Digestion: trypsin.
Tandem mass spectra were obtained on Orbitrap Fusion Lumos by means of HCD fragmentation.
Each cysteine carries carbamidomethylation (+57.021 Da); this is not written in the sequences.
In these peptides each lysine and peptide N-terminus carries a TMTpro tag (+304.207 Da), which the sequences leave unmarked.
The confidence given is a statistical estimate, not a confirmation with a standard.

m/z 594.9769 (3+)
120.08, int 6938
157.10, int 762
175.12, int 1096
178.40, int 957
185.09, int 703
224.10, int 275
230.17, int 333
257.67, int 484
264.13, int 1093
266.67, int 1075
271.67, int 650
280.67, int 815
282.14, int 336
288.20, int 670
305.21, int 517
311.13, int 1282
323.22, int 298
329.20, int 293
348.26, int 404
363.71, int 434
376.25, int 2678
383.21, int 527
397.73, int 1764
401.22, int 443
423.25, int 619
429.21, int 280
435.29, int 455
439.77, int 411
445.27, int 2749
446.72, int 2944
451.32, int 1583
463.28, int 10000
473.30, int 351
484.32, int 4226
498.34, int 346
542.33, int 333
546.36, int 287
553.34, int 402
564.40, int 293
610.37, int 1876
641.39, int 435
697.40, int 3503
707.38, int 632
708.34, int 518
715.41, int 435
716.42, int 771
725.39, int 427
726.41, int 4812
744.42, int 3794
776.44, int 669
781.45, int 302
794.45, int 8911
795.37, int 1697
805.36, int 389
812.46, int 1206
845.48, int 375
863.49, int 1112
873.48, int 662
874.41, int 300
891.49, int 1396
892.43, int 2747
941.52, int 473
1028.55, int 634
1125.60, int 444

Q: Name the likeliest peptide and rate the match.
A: ASPPSFPSGS(+79.97)PVLR (99%)

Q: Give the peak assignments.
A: y1+ = 175.12 | y2+ = 288.20 | y4+ = 484.32 | y6+ = 708.34 | y7+ = 795.37 | y8+ = 892.43 | y8++ = 446.72 | b1+ = 376.25 | b2+ = 463.28 | b5+ = 744.42 | b6+ = 891.49 | y5-H3PO4+ = 553.34 | y6-H3PO4+ = 610.37 | y7-H3PO4+ = 697.40 | y8-H3PO4+ = 794.45 | y8-H2O+ = 874.41 | y8-H3PO4++ = 397.73 | y9-H3PO4+ = 941.52 | y10-H3PO4+ = 1028.55 | y11-H3PO4+ = 1125.60 | b2-H2O+ = 445.27 | b3-H2O+ = 542.33 | b5-H2O+ = 726.41 | b6-H2O+ = 873.48 | a1+ = 348.26 | a2+ = 435.29 | a5+ = 716.42 | a6+ = 863.49 | internal-SP-CO = 157.10 | internal-SP = 185.09 | internal-SPP-H2O = 264.13 | internal-SPP = 282.14 | internal-PPSF = 429.21 | imm(F) = 120.08 | whole tag = 305.21

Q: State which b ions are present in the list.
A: b1, b2, b5 and b6.

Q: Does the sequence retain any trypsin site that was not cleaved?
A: There are none.

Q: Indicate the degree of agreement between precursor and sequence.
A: We calculate m/z 594.9752, so the error is +2.8 ppm.

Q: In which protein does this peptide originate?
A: Protein FAM117A (FAM117A, Q9C073), residues 192 to 205.